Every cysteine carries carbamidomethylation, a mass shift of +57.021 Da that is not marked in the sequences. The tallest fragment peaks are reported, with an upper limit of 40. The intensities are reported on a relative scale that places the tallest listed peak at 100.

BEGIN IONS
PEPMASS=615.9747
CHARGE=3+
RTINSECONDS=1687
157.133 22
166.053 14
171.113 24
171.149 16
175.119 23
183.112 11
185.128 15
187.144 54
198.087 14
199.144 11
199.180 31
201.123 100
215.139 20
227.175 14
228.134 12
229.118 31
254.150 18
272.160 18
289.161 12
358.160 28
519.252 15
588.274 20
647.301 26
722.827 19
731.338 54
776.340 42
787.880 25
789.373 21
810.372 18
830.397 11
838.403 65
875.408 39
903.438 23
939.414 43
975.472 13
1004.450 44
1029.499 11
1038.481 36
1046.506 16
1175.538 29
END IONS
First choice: GITINTAHVEYQTENR (confidence 99%)
Modified residues: none
Formula: C78H124N24O28
Theoretical neutral mass: 1844.9017 Da
Matched intensity: 60%
Bonds covered: 10 of 15
Measured neutral mass: 1844.902 Da
Stretches of unproven order: G1-I2, N5-A7, Y11-Q12, T13-E14
Peak labels:
171.113 b2
175.119 y1
187.144 int. IT-CO
201.123 int. VE-CO
215.139 int. IT
228.134 int. IN
229.118 int. VE
254.150 b3-H2O
272.160 b3
289.161 y2
519.252 y4
588.274 y9++
722.827 y12-NH3++
731.338 y12++
787.880 y13++
810.372 y6
838.403 y14++
939.414 y7
1038.481 y8
1175.538 y9

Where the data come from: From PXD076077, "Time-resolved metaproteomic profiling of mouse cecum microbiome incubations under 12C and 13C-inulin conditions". Protease used: trypsin. The measurements used Orbitrap Fusion as the mass spectrometer and HCD for fragmentation.